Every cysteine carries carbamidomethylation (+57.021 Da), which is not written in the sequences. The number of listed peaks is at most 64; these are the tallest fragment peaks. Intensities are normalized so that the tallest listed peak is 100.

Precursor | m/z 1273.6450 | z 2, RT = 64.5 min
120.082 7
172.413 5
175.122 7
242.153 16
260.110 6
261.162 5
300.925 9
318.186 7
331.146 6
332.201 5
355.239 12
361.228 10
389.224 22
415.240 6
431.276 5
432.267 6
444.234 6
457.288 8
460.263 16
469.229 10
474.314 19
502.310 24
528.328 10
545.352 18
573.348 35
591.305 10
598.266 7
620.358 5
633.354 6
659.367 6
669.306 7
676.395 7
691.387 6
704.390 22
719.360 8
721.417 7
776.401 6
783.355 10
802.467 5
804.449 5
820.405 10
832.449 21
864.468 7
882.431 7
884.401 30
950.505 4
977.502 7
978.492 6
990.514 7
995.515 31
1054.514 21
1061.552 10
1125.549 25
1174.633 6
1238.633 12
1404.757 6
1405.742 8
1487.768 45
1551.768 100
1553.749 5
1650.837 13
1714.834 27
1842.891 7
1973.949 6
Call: AGLFLAMQYPSEIAGITNAEFM(+15.99)R
Probability: 0.99
Matched intensity: 80%; Bonds covered: 15 of 22; Neutral mass: 2545.275 Da; Order not fixed by the main ion series: A1-L3, P10-E12, G15-I16, A19-E20, F21-M22
Peak annotations:
- y1, 175.122
- y3, 469.229
- y5, 669.306
- y6, 783.355
- y7, 884.401
- y9, 1054.514
- y10, 1125.549
- y11, 1238.633
- y14, 1551.768
- y15, 1714.834
- y16, 1842.891
- y17, 1973.949
- b3, 242.153
- b4, 389.224
- b5, 502.310
- b6, 573.348
- b7, 704.390
- b8, 832.449
- b9, 995.515
- y6-CH4SO, 719.360
- y7-CH4SO, 820.405
- y9-CH4SO, 990.514
- y10-CH4SO, 1061.552
- y11-CH4SO, 1174.633
- y14-CH4SO, 1487.768
- y15-CH4SO, 1650.837
- b9-H2O, 977.502
- b9-NH3, 978.492
- a4, 361.228
- a5, 474.314
- a6, 545.352
- a7, 676.395
- a8, 804.449
- internal MQ, 260.110
- internal LF, 261.162
- internal GLF, 318.186
- internal AMQ, 331.146
- internal FLA, 332.201
- internal IAGI, 355.239
- internal LAMQ, 444.234
- imm. F, 120.082

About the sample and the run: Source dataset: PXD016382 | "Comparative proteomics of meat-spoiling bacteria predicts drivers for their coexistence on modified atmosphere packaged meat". The sample: material: bacterial cells; medium: meat simulation medium; time: exponential growth phase. The digesting enzyme was trypsin. The peptide ions were fragmented by HCD; the mass spectrometer was Q Exactive HF-X.